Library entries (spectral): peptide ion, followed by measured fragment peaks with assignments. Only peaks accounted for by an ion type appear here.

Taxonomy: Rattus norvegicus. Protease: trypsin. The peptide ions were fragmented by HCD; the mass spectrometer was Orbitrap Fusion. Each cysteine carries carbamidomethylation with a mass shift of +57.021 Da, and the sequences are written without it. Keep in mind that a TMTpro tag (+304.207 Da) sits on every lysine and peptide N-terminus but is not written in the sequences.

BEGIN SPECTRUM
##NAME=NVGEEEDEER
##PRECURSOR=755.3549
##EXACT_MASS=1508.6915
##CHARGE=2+
Product m/z  norm. int.  assignment
158.093  0.27  y1-NH3+
175.119  0.98  y1+
187.072  0.08  internal GE
217.082  0.03  internal ED-CO
241.082  0.10  internal EE-H2O
245.077  0.09  internal ED
259.093  0.07  internal EE
286.152  0.02  y2-H2O+
287.135  0.09  y2-NH3+
304.162  0.69  y2+
305.214  0.07  tag ion
316.114  0.02  internal GEE
356.110  0.08  internal EED-H2O
374.120  0.08  internal EED
391.263  0.07  a1+
415.194  0.09  y3-H2O+
416.176  0.02  y3-NH3+
419.258  0.41  b1+
433.205  1.00  y3+
490.332  0.14  a2+
503.164  0.02  internal EEED
518.327  0.16  b2+
531.205  0.08  y4-NH3+
548.232  0.24  y4+
575.348  0.13  b3+
659.259  0.03  y5-H2O+
676.395  0.03  a4+
677.275  0.25  y5+
704.391  0.16  b4+
788.305  0.03  y6-H2O+
805.438  0.02  a5+
806.316  0.24  y6+
833.432  0.12  b5+
935.355  0.02  y7+
962.475  0.04  b6+
992.381  0.17  y8+
1077.503  0.14  b7+
1091.449  0.08  y9+
END SPECTRUM
Reliability: very strong

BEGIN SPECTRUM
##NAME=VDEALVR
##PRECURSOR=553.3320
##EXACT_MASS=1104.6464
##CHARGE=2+
Product m/z  norm. int.  assignment
158.093  0.12  y1-NH3+
175.119  1.00  y1+
257.161  0.23  y2-NH3+
274.188  0.09  y2+
305.215  0.40  tag ion
314.171  0.10  internal EAL
316.115  0.23  internal DEA
370.244  0.06  y3-NH3+
376.289  0.11  a1+
404.283  0.23  b1+
458.309  0.28  y4+
519.311  0.24  b2+
587.353  0.47  y5+
648.353  0.23  b3+
702.379  0.08  y6+
719.391  0.41  b4+
832.471  0.09  b5+
END SPECTRUM
Reliability: very strong

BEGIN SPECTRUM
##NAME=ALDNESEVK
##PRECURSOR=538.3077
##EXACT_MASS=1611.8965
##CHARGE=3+
Product m/z  norm. int.  assignment
189.087  0.11  internal ES-CO
199.072  0.14  internal ES-H2O
201.124  0.02  internal LD-CO
217.082  0.13  internal ES
226.083  0.08  internal NE-H2O
229.119  0.02  internal LD
230.078  0.07  internal DN
244.093  0.02  internal NE
305.215  0.25  tag ion
348.257  0.18  a1+
376.252  0.75  b1+
434.295  0.01  y1-NH3+
451.321  1.00  y1+
461.342  0.02  a2+
489.337  0.42  b2+
550.390  0.39  y2+
604.364  0.58  b3+
661.422  0.03  y3-H2O+
679.432  0.07  y3+
690.413  0.07  a4+
700.395  0.03  b4-H2O+
718.407  0.42  b4+
766.465  0.08  y4+
847.450  0.11  b5+
916.473  0.06  b6-H2O+
934.479  0.02  b6+
END SPECTRUM
Reliability: very strong

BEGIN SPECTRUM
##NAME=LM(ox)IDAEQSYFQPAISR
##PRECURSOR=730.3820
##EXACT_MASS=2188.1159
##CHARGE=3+
Product m/z  norm. int.  assignment
120.081  0.57  immonium F
136.076  0.58  immonium Y
141.103  0.11  internal PA-CO
158.093  0.13  y1-NH3+
159.077  0.08  internal DA-CO
169.097  0.41  internal PA
175.119  0.40  y1+
187.072  0.07  internal DA
198.088  0.13  internal QS-H2O
201.087  0.15  internal AE
201.124  0.07  internal IS
216.098  0.06  internal QS
223.108  0.11  internal SY-CO
226.119  0.20  internal QP
229.119  0.21  internal ID
240.098  0.16  internal EQ-H2O
245.125  0.12  y2-NH3+
251.103  0.06  internal SY
258.109  0.07  internal EQ
262.151  0.36  y2+
276.135  0.16  internal FQ
282.182  0.15  internal PAI
305.215  0.33  tag ion
358.209  0.05  y3-NH3+
375.236  0.08  y3+
390.304  0.16  a1+
418.299  1.00  b1+
446.273  0.10  y4+
501.337  0.23  b2-CH4SO+
526.300  0.18  y5-NH3+
543.326  0.78  y5+
565.335  0.90  b2+
614.420  0.06  b3-CH4SO+
654.356  0.09  y6-NH3+
671.385  0.17  y6+
678.419  0.13  b3+
793.446  0.39  b4+
800.485  0.10  b5-CH4SO+
818.453  0.46  y7+
864.484  0.20  b5+
929.529  0.11  b6-CH4SO+
981.518  0.19  y8+
993.527  0.14  b6+
1068.549  0.24  y9+
1179.584  0.06  y10-NH3+
1196.609  0.07  y10+
END SPECTRUM
Reliability: very strong

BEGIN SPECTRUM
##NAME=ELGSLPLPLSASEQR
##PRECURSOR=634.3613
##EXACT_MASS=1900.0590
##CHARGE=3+
Product m/z  norm. int.  assignment
158.093  0.11  y1-NH3+
173.129  0.03  internal SL-CO
175.119  0.38  y1+
183.150  0.81  internal LP-CO
201.124  0.03  internal SL
211.145  0.26  internal LP
280.166  0.05  internal SLP-H2O
286.152  0.11  y2-NH3+
298.177  0.10  internal SLP
303.178  0.25  y2+
305.215  0.30  tag ion
345.141  0.03  internal SEQ
434.258  0.42  b1+
444.234  0.03  y8++
492.261  0.29  y9-NH3++
519.254  0.10  y4+
547.343  0.20  b2+
590.290  0.15  y5+
604.365  0.29  b3+
659.314  0.03  y6-H2O+
663.402  0.18  a4+
673.385  0.57  b4-H2O+
677.323  0.51  y6+
691.396  0.95  b4+
776.484  0.16  a5+
786.469  0.21  b5-H2O+
790.406  0.26  y7+
804.480  0.57  b5+
869.447  0.04  y8-H2O+
887.459  1.00  y8+
901.531  0.03  b6+
1097.597  0.16  y10+
END SPECTRUM
Reliability: very strong